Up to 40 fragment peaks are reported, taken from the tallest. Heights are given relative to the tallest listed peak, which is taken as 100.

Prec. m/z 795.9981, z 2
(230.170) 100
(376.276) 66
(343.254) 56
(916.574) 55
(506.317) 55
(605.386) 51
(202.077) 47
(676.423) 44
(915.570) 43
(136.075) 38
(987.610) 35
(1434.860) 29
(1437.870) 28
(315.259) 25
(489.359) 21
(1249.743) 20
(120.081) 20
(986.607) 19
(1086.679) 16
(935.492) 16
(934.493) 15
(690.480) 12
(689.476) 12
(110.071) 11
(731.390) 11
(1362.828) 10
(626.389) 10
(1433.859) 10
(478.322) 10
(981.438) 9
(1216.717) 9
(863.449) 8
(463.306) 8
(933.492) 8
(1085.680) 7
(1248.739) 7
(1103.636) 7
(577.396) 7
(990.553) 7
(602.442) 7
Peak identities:
y1	376.276
y2	489.359
y3	602.442
y4	689.476
y6	915.570
y7	986.607
y8	1085.680
y9	1248.739
b1	343.254
b2	506.317
b3	605.386
b4	676.423
a1	315.259
a2	478.322
a3	577.396
Y immonium	136.075
intact tag	230.170
Suggested sequence: [+229.1629]-LYVAPESLIK[+229.1629]
Estimated confidence: 99%
Theoretical neutral mass: 1589.9798 Da | Precursor error: +1.1 ppm | Bonds covered: 8 of 9 | Residues whose order the peaks leave open: P5-E6

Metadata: The material is from Chryseobacterium sp. P567. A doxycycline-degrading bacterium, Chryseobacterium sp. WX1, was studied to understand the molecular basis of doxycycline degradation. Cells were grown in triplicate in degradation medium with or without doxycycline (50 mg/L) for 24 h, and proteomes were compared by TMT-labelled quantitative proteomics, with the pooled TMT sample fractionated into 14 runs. Experimental condition: strain: WX1; material: cells; time: 24 h; medium: doxycycline degradation medium. Digestion: trypsin. These are HCD spectra acquired on Orbitrap Exploris 480.